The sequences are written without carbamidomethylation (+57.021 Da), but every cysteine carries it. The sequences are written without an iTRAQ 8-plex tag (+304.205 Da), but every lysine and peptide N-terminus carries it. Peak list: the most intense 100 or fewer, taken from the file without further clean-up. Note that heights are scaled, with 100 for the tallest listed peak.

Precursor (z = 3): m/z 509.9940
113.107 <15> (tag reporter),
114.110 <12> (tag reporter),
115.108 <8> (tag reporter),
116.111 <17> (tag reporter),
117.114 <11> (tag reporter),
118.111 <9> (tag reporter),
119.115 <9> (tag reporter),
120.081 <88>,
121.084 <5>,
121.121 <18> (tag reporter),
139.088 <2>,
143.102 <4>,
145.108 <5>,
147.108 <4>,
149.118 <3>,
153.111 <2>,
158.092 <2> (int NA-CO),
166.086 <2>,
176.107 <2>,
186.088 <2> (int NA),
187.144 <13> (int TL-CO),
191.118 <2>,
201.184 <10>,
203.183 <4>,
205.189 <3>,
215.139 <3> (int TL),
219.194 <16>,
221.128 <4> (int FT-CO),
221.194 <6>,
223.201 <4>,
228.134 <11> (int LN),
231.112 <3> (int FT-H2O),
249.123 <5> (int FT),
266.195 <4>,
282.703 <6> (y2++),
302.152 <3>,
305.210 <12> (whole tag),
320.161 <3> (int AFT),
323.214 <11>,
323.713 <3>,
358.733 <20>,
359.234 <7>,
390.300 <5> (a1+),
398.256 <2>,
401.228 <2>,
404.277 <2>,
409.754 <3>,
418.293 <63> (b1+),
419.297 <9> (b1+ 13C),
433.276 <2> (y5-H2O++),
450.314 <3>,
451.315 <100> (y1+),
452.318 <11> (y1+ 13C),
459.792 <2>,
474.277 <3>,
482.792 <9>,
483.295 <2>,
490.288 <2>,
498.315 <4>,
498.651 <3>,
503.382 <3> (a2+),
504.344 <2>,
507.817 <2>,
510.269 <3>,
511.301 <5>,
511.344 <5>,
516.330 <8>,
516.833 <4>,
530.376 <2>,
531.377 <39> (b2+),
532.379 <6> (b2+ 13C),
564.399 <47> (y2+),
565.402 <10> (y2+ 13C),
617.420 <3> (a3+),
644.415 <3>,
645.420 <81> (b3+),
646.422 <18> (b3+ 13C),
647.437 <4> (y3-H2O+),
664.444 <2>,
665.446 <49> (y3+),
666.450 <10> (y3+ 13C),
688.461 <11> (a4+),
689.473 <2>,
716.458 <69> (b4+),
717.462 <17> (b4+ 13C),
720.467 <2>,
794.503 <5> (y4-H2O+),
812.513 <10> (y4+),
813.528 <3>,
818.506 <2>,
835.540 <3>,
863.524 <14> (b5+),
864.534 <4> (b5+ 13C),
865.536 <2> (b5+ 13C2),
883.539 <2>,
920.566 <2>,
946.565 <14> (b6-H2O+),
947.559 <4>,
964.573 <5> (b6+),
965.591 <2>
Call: LLNAFTLK
ID confidence: near certain
Modifications: only the fixed ones
Matched intensity: 72%
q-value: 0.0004
Species: Phaeodactylum tricornutum
Observed mass: 1526.960 Da
Stretches of unproven order: none

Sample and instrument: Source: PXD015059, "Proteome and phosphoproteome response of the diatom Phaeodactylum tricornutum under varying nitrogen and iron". Taxonomy: Phaeodactylum tricornutum. The digest was prepared with trypsin. Acquired on LTQ Orbitrap Velos.